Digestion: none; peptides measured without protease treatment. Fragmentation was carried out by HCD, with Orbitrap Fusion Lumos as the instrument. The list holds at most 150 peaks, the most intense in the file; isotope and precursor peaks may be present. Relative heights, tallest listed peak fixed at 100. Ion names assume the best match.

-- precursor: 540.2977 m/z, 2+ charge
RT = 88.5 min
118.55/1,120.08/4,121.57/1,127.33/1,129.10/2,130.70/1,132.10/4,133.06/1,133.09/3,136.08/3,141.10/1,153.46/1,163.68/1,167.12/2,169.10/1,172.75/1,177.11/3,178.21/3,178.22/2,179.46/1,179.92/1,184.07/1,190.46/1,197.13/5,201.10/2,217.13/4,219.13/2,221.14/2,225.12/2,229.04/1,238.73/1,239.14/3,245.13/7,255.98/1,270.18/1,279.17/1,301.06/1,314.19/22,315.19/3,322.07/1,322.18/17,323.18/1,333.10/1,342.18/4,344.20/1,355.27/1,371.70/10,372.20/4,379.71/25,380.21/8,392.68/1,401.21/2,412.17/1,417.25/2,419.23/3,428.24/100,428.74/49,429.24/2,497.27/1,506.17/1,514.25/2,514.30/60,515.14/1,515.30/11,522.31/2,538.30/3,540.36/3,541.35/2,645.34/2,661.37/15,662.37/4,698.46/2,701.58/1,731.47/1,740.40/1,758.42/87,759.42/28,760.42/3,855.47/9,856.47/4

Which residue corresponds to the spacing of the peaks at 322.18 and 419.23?
The gap comes to 97.05. The residue that fits is proline (P), residue mass 97.05.

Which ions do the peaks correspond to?
120.08 (imm. F), 132.10 (y1), 197.13 (a2), 217.13 (PF-CO internal), 225.12 (b2), 245.13 (PF internal), 322.18 (b3), 323.18 (b3 13C), 342.18 (PPF internal), 379.71 (y6 2+), 380.21 (y6 2+ 13C), 401.21 (b4-H2O), 417.25 (y3), 419.23 (b4), 428.24 (y7 2+), 428.74 (y7 2+ 13C), 429.24 (y7 2+ 13C2), 497.27 (y4-NH3), 514.30 (y4), 515.30 (y4 13C), 645.34 (b6-H2O), 661.37 (y5), 662.37 (y5 13C), 740.40 (y6-H2O), 758.42 (y6), 759.42 (y6 13C), 760.42 (y6 13C2), 855.47 (y7), 856.47 (y7 13C)

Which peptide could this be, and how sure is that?
[Gln->pyro-Glu]-QLPPFPREL - very strong, 99%

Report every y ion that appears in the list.
y1, y3, y4, y5, y6 and y7.

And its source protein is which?
Ran-binding protein 3 (RANBP3, Q9H6Z4), residues 84 to 92.